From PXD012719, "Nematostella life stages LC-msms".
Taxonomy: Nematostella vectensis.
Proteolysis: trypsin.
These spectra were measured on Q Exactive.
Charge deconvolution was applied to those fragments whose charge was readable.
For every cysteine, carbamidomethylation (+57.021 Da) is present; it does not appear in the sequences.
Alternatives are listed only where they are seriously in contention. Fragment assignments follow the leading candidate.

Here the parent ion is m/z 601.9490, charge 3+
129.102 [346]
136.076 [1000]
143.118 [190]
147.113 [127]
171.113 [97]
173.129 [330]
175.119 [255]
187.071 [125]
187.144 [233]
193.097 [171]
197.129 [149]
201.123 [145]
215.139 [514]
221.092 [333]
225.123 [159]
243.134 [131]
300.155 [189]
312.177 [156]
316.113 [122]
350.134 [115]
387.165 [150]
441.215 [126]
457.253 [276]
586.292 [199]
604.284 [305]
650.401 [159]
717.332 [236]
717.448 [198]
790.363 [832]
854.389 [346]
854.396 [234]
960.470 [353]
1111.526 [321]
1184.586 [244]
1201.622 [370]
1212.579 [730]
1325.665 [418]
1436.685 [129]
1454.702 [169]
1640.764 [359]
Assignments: 175.119 = y1 | 457.253 = y4 | 586.292 = y5 | 717.332 = y6 | 854.396 = y7 | 1111.526 = y10 | 1212.579 = y11 | 1325.665 = y12 | 1454.702 = y13 | 1640.764 = y15 | 221.092 = b2 | 350.134 = b3 | 1436.685 = y13-18 | 193.097 = a2 | 173.129 = int SI-28 | 187.071 = int GE | 187.144 = int IT-28 | 197.129 = int IT-18 | 201.123 = int SI | 215.139 = int IT | 225.123 = int EI-18 | 243.134 = int EI | 316.113 = int GEE | 136.076 = imm Y
Suggested sequence: YGEEITGSIHMEPNAR
How sure: confident, 99%
Modified residues: none
Elemental formula: C76H118N22O27S
Calculated mass: 1802.8257 Da
Precursor mass error: -0.3 ppm
Matched intensity: 62%
Protein match: type I protein arginine methyltransferase (NEMVEDRAFT_v1g179399, A7RLI7)
Residues: 336-351
Taxon: Nematostella vectensis
Precursor neutral mass: 1802.825 Da